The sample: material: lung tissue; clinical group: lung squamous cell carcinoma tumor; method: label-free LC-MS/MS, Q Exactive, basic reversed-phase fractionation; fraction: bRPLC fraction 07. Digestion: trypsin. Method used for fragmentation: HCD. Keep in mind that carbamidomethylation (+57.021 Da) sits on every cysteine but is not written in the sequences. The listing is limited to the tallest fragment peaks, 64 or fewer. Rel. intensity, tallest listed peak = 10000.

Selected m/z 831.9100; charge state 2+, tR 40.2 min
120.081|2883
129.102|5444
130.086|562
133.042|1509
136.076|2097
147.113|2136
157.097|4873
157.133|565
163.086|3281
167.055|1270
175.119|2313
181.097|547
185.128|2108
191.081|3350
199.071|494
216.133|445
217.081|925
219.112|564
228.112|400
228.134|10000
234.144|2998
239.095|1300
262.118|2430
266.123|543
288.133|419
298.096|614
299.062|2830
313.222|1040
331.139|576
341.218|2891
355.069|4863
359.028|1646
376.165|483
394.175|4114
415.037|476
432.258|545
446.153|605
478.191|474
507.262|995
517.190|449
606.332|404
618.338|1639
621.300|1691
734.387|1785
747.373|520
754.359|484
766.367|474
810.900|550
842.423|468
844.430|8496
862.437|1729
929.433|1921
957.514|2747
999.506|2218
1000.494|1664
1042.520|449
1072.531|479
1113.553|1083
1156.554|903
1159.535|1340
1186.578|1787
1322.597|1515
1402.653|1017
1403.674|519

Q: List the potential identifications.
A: [Carbamyl]-IALYCHQLNICSK (0.99)

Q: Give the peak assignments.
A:
129.102 a1
130.086 y1-NH3
133.042 imm(C(cam))
136.076 imm(Y)
147.113 y1
157.097 b1
157.133 int AL-CO
185.128 int AL
216.133 y2-H2O
228.134 b2
234.144 y2
266.123 int HQ
298.096 int CH
313.222 a3
341.218 b3
376.165 y3-H2O
394.175 y3
507.262 y4
621.300 y5
734.387 y6
844.430 y7-H2O
862.437 y7
929.433 b7
999.506 y8
1042.520 b8
1156.554 b9
1159.535 y9
1322.597 y10

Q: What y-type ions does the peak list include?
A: y1, y2, y3, y4, y5, y6, y7, y8, y9 and y10.

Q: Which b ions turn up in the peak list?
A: b1, b2, b3, b7, b8 and b9.

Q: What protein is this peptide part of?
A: Catenin alpha-1 (CTNNA1, P35221), residues 783 to 795 (not unique: other genes encoding it, 1).

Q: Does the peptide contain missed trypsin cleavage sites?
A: No site was missed.